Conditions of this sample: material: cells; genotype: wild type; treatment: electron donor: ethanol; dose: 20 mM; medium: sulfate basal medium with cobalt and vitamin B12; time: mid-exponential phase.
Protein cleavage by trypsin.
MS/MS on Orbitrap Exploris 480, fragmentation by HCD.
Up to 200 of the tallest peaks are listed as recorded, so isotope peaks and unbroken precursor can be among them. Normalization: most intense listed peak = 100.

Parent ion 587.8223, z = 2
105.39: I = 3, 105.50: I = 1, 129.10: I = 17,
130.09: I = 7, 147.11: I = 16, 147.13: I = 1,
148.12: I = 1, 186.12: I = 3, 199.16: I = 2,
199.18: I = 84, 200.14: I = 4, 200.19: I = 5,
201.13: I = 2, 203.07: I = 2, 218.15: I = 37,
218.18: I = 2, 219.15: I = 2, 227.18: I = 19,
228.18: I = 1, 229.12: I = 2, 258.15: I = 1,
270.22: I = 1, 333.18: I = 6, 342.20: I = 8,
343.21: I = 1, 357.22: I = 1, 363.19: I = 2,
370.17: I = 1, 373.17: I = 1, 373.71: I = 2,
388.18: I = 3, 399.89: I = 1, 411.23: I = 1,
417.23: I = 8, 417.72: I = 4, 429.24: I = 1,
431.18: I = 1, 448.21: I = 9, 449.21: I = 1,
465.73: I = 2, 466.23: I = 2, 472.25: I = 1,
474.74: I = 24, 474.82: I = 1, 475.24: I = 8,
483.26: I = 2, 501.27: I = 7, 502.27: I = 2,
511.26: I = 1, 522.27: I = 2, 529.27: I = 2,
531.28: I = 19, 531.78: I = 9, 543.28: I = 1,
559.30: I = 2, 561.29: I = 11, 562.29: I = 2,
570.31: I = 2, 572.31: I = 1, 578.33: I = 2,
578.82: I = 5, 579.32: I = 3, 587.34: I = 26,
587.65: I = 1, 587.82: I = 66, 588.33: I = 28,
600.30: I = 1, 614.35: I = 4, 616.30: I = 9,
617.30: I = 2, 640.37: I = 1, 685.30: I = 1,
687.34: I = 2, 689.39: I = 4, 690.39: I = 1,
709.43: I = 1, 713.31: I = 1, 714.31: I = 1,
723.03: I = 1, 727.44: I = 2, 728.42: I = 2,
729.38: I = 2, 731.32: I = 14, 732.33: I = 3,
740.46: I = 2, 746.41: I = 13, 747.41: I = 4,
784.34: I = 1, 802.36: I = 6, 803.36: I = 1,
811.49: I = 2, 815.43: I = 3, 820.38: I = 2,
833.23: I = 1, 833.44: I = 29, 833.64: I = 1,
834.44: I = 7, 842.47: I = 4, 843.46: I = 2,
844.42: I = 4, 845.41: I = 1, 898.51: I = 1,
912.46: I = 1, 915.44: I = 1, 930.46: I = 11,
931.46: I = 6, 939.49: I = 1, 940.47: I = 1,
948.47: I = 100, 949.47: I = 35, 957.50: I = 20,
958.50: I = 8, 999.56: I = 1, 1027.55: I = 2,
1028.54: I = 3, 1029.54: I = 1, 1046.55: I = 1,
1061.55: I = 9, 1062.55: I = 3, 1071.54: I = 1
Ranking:
1) LIDSGKIDDAK (confidence 99%)
Molecular formula: C50H87N13O19 | Theoretical neutral mass: 1173.6241 Da | Precursor error: +5.0 ppm | Cleavages seen: 10 of 10 | Protein: Heat resistance protein YfdX1 (C3Y92_06055, A0A4P6HIE6) | Order not shown by the fragments: none
Fragment assignments: 129.10 y1-H2O, 130.09 y1-NH3, 147.11 y1, 148.12 y1+i, 186.12 int. GK, 199.18 a2, 200.14 y2-H2O, 200.19 a2+i, 201.13 y2-NH3, 203.07 int. DS, 218.15 y2, 219.15 y2+i, 227.18 b2, 228.18 b2+i, 229.12 int. ID, 333.18 y3, 342.20 b3, 343.21 b3+i, 357.22 int. KID, 373.17 int. IDSG, 373.71 y7^2, 388.18 int. DSGK, 417.23 y8^2, 417.72 y8^2+i, 429.24 b4, 431.18 y4-NH3, 448.21 y4, 449.21 y4+i, 465.73 y9-H2O^2, 466.23 y9-H2O^2+i, 472.25 int. KIDD, 474.74 y9^2, 475.24 y9^2+i, 522.27 y10-H2O^2, 531.28 y10^2, 531.78 y10^2+i, 543.28 y5-H2O, 561.29 y5, 562.29 y5+i, 578.82 precursor-H2O^2, 587.82 precursor^2, 588.33 precursor^2+i, 614.35 b6, 689.39 y6, 690.39 y6+i, 709.43 b7-H2O, 727.44 b7, 729.38 y7-NH3, 746.41 y7, 747.41 y7+i, 815.43 y8-H2O, 833.44 y8, 834.44 y8+i, 842.47 b8, 930.46 y9-H2O, 931.46 y9-H2O+i, 939.49 b9-H2O, 940.47 b9-NH3, 948.47 y9, 949.47 y9+i, 957.50 b9, 958.50 b9+i, 1028.54 b10, 1029.54 b10+i, 1061.55 y10, 1062.55 y10+i